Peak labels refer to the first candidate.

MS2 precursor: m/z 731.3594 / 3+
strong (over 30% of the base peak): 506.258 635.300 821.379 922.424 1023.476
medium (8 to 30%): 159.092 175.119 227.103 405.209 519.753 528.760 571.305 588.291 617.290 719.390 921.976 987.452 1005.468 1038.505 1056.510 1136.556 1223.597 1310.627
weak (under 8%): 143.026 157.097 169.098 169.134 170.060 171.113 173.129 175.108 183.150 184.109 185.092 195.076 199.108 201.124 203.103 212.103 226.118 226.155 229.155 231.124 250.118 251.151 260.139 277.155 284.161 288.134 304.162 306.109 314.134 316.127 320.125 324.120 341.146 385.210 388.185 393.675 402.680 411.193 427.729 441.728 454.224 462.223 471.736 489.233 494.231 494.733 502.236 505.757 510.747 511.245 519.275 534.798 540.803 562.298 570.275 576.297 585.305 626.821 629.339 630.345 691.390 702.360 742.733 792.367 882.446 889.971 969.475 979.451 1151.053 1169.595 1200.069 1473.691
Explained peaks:
175.12: y1
304.16: y2
405.21: y3
506.26: y4
635.30: y5
821.38: y6
411.19: y6(2+)
922.42: y7
1023.48: y8
1136.56: y9
1223.60: y10
1310.63: y11
1473.69: y12
212.10: b2
341.15: b3
719.39: b6
882.45: b7
441.73: b7(2+)
969.48: b8
1056.51: b9
528.76: b9(2+)
1169.60: b10
585.31: b10(2+)
388.19: y3-17
489.23: y4-17
617.29: y5-18
402.68: y6-17(2+)
1005.47: y8-18
195.08: b2-17
324.12: b3-17
226.12: b4-18(2+)
588.29: b5-18
702.36: b6-17
1038.51: b9-18
519.75: b9-18(2+)
576.30: b10-18(2+)
626.82: b11-18(2+)
184.11: a2
691.39: a6
173.13: int. SI-28
175.11: int. TT-28
185.09: int. TT-18
199.11: int. PE-28
201.12: int. SI
203.10: int. TT
227.10: int. PE
251.15: int. HI
260.14: int. TW-28
277.16: int. IY
288.13: int. TW
316.13: int. WE
159.09: W immonium
Candidates:
#1 NPEKHIYSSITTWETTER (secure, 99%)
Mods: none
Formula: C96H146N26O33
Precursor mass error: +0.8 ppm
Cleavages seen: 14 of 17
Source protein: Junctional adhesion molecule-like (Jaml, Q80UL9)
Location: 328-345
Protein's organism: Mus musculus

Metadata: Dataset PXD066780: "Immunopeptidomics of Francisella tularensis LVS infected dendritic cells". Enzyme: none (no digestion step). Measured on Q Exactive.